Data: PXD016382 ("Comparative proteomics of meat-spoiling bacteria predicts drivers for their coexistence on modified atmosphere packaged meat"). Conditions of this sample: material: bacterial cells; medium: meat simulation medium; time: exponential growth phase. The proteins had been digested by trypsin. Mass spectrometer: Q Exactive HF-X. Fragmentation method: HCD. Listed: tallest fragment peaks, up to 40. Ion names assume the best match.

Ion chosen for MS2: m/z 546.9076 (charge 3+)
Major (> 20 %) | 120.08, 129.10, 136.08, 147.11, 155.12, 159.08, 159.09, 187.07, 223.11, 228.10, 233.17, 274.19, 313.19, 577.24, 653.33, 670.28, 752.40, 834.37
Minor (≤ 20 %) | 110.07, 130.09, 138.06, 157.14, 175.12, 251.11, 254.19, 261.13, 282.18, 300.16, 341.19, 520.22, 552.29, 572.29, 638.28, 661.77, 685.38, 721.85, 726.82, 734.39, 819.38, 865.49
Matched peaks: 147.11 (y1+ +K), 520.22 (y8++), 577.24 (y9++ +N), 670.28 (y10++ +W), 726.82 (y11++ +L), 187.07 (b2+ +DA), 300.16 (b3+ +L), 129.10 (y1-H2O+), 130.09 (y1-NH3+), 638.28 (y10-CH4SO++), 661.77 (y10-NH3++), 159.08 (a2+), 110.07 (imm H), 136.08 (imm Y), 159.09 (imm W)
Candidate: DALWNHYM[Oxidation]DESNK
How sure: 90%
Competing matches: none
PTMs: oxidation on M8 | Chemical formula: C70H99N19O25S | Calculated monoisotopic mass: 1637.6780 Da | Precursor error: +14.0 ppm | Bond coverage: 5 of 12 | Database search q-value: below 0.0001 | Protein match: Uncharacterized protein (KII88_02895, A0AB35FYG9) | Order taken from the database: D1-A2, H6-N12